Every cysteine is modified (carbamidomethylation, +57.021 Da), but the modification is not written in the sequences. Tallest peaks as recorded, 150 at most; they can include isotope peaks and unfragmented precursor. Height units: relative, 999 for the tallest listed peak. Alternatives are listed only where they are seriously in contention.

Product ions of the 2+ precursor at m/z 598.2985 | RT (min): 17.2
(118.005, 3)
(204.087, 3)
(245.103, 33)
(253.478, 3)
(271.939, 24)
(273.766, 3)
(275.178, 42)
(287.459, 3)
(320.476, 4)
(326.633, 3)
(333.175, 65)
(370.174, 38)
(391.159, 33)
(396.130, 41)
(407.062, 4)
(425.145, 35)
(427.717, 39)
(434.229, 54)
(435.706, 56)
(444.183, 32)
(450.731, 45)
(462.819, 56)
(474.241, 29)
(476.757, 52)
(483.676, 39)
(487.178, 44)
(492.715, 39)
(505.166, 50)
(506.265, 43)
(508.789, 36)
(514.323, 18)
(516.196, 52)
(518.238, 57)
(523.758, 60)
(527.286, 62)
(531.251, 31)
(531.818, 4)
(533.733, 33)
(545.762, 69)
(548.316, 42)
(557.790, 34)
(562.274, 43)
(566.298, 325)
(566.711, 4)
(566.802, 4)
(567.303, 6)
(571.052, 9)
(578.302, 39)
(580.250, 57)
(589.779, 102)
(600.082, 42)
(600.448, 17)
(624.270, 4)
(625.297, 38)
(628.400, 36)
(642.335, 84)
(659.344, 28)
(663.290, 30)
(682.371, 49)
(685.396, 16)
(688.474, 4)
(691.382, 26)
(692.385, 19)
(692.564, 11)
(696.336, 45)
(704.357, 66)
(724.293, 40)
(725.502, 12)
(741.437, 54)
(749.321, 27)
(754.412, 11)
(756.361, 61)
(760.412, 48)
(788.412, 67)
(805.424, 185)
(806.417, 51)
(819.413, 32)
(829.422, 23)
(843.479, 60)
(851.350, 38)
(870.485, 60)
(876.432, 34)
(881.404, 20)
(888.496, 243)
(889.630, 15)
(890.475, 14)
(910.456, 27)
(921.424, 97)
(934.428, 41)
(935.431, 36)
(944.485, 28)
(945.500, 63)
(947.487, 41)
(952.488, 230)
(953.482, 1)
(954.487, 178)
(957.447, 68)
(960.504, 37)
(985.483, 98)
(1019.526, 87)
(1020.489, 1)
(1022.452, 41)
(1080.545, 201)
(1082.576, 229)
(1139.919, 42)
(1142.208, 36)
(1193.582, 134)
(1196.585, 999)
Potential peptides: {"DQFNLRM[Oxidation]QK": 0.99}
PTMs: oxidation on M7 | Formula: C50H82N16O16S | Calculated mass: 1194.5815 Da | Precursor mass error: +0.8 ppm | Explained intensity: 21% | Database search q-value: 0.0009 | Precursor neutral mass: 1194.582 Da
Annotation: 391.16 b3, 476.76 y7^2, 578.30 y4, 589.78 prec-NH3^2, 691.38 y5, 692.39 y5 13C, 756.36 b6-H2O, 788.41 y6-NH3, 805.42 y6, 888.50 y7-CH4SO, 921.42 b7, 952.49 y7, 1080.55 y8

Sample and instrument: Enzyme used for proteolysis: trypsin. The data come from timsTOF Pro.